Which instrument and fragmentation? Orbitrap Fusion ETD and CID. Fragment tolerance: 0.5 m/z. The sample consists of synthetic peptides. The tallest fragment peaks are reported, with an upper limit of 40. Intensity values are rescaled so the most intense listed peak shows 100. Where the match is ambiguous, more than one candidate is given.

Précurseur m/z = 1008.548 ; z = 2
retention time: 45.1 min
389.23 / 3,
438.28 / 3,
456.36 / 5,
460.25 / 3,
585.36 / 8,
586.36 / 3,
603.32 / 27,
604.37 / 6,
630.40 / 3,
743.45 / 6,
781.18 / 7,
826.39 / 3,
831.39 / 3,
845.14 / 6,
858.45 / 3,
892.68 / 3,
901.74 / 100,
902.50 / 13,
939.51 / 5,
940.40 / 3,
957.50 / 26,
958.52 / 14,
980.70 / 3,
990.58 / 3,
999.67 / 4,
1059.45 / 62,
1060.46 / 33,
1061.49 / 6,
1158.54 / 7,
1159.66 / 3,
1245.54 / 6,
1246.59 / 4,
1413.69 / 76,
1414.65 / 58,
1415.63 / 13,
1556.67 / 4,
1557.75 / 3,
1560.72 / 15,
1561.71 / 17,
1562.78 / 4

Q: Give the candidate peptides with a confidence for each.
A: VDLKFPASVPMGAQDLISK
Match confidence: 99%

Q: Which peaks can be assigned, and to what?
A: 901.74: y17 2+; 1413.69: y14; 1059.45: y10; 1414.65: y14 isotope; 1060.46: y10 isotope; 603.32: b5; 957.50: b9; 1561.71: y15 isotope; 1560.72: y15; 958.52: b9 isotope; 585.36: b5-H2O; 1158.54: y11; 604.37: b5 isotope; 743.45: a7; 1245.54: y12; 939.51: b9-H2O; 456.36: b4; 1556.67: b15; 999.67: precursor-H2O 2+; 1246.59: y12 isotope; 858.45: b8; 1159.66: y11 isotope; 460.25: y4; 831.39: y8; 1557.75: b15 isotope; 438.28: b4-H2O

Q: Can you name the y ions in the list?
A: y4, y8, y10, y11, y12, y14, y15 and y17.

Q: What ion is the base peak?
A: It is y17 2+ at m/z 901.74: the last 17 residues (LKFPASVPMGAQDLISK), charge 2+.